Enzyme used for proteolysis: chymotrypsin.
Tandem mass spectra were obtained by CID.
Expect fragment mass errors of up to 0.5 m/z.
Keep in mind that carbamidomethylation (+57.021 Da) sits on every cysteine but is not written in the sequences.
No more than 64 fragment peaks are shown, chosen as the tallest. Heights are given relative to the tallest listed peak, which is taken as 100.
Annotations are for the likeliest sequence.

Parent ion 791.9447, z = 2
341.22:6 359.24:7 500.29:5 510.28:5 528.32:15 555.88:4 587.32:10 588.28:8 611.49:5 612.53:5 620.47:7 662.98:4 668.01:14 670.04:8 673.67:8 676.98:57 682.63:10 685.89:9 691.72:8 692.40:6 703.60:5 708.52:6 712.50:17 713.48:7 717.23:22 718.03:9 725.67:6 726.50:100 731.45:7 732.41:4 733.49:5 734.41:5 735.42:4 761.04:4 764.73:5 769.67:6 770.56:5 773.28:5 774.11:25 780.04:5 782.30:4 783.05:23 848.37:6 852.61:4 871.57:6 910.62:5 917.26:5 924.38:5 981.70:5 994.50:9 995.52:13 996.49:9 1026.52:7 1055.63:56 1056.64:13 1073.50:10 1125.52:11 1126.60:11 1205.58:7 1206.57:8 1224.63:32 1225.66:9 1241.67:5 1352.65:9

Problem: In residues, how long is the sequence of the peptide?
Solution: A total of 15 residues.

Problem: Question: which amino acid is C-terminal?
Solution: Leucine or isoleucine [L/I].

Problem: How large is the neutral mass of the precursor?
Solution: 1581.875 Da, obtained as 2 × (m/z − 1.00728).

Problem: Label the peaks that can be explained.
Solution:
341.22	y3-H2O
359.24	y3
500.29	a5
510.28	b5-H2O
528.32	b5 or y10++
676.98	b13++ or y13-H2O++
685.89	y13++
713.48	y6
726.50	b14++
783.05	p-H2O++
871.57	y8
1026.52	b10
1055.63	y10
1056.64	y10 isotope
1125.52	b11
1126.60	y11
1206.57	b12-H2O
1224.63	b12
1225.66	b12 isotope
1241.67	y12
1352.65	b13

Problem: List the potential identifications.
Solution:
1) VLEDAPSGTRVVQVL - 99%

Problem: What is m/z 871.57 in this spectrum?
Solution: You are looking at y8 at m/z 871.57, which corresponds to the last 8 residues (GTRVVQVL), charge 1+.

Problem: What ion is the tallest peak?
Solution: Identity of m/z 726.50: b14++ - the first 14 residues (VLEDAPSGTRVVQV), charge 2+.

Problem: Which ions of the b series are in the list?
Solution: b10, b11, b12, b13 and b14.

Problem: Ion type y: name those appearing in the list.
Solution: y3, y6, y8, y10, y11, y12 and y13.